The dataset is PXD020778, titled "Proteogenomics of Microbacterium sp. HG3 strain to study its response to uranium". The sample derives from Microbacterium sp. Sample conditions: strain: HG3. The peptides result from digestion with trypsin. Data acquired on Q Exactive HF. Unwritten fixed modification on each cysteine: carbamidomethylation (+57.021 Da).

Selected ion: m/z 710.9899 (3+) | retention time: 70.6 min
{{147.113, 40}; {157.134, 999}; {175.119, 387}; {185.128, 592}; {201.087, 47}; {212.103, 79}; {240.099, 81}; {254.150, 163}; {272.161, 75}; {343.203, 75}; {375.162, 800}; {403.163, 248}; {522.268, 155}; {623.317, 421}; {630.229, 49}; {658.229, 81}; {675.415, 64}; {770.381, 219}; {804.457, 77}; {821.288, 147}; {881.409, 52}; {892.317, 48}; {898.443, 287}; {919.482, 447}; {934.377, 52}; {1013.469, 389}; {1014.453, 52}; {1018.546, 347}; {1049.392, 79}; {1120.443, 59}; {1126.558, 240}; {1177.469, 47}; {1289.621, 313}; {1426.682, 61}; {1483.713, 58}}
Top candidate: LASDCTGHYLDQFTFAER (very high, 99%)
Mods: only the fixed ones | Elemental formula: C93H135N25O31S | Theoretical neutral mass: 2129.9477 Da | Mass error: +0.1 ppm | Cleavages seen: 12 of 17 | Measured neutral mass: 2129.948 Da | Order taken from the database: L1-A2, D4-T6, F15-E17
Assigned peaks: {"175.12": "y1", "522.27": "y4", "623.32": "y5", "770.38": "y6", "898.44": "y7", "1013.47": "y8", "1126.56": "y9", "1289.62": "y10", "1426.68": "y11", "1483.71": "y12", "185.13": "b2", "272.16": "b3", "881.41": "y7-NH3", "254.15": "b3-H2O", "157.13": "a2", "201.09": "internal AE"}